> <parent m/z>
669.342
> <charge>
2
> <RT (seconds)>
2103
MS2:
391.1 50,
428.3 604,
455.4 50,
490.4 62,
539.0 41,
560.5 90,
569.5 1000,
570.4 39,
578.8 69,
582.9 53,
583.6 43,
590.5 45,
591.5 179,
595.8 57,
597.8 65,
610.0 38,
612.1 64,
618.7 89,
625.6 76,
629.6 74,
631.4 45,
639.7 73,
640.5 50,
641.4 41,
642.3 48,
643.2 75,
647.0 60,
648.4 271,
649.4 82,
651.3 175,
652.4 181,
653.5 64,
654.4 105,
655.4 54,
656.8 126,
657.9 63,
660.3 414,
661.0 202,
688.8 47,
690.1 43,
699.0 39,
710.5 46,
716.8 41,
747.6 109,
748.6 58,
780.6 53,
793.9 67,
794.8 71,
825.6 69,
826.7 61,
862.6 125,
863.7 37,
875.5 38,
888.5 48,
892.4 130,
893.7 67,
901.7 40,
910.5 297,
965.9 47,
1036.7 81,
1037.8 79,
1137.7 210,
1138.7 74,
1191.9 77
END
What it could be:
1. TVTC[+71.0371]DVGYPALK (moderate)
Observed mass: 1336.669 Da
Peaks accounted for: 428.3 y4, 560.5 y10-H2O^2+, 569.5 y10^2+, 591.5 y5 or b5, 648.4 y6, 649.4 y6 iso1, 660.3 parent-H2O^2+, 747.6 y7 or b7, 862.6 y8, 863.7 y8 iso1, 892.4 b8-H2O, 910.5 b8, 1036.7 y9, 1137.7 y10, 1138.7 y10 iso1

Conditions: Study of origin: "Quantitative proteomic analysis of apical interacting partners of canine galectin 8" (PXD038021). Taxon: Canis lupus familiaris. The sample: treatment: GST-galectin 8 pull-down; extract: apical biotinylation and two-step affinity purification. Digestion protease: trypsin. Which instrument and fragmentation? LTQ Orbitrap Elite and CID. Fragment m/z values are accurate only to about 0.5.